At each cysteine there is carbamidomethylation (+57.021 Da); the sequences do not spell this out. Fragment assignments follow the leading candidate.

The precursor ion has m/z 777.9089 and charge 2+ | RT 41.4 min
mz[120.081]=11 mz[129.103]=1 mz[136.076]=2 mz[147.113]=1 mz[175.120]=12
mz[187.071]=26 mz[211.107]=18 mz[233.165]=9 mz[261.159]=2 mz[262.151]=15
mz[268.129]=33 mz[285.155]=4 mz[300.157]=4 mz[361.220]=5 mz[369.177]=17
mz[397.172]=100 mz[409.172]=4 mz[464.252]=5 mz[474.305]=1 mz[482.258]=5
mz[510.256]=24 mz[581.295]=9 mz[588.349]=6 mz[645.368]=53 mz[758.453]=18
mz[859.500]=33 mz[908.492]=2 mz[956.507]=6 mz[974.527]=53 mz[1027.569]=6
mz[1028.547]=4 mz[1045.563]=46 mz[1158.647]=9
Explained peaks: [(175.120, "y1 +R"), (262.151, "y2 +S"), (361.220, "y3 +V"), (474.305, "y4 +L"), (588.349, "y5 +N"), (645.368, "y6 +G"), (758.453, "y7 +L"), (859.500, "y8 +T"), (974.527, "y9 +D"), (1045.563, "y10 +A"), (1158.647, "y11 +L"), (211.107, "b2 +LN[Ammonia-loss]"), (268.129, "b3 +G"), (397.172, "b4 +E"), (510.256, "b5 +L"), (581.295, "b6 +A"), (1028.547, "y10-NH3"), (369.177, "a4"), (482.258, "a5"), (187.071, "internal-GE"), (285.155, "internal-LGN"), (300.157, "internal-GEL")]
Peptide: LN[Ammonia-loss]GELADTLGNLVSR (likely, 75%) or something else (long shot, 25%)

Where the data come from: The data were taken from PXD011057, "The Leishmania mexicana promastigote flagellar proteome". Sample source (organism): Leishmania mexicana MHOM/GT/2001/U1103. Conditions of this sample: run type: fraction series; time: promastigote stage; material: deflagellated cell bodies; extract: detergent-soluble (1% octylglucoside supernatant); fraction: gel slice 3. Enzyme: trypsin. The mass spectrometer was Q Exactive.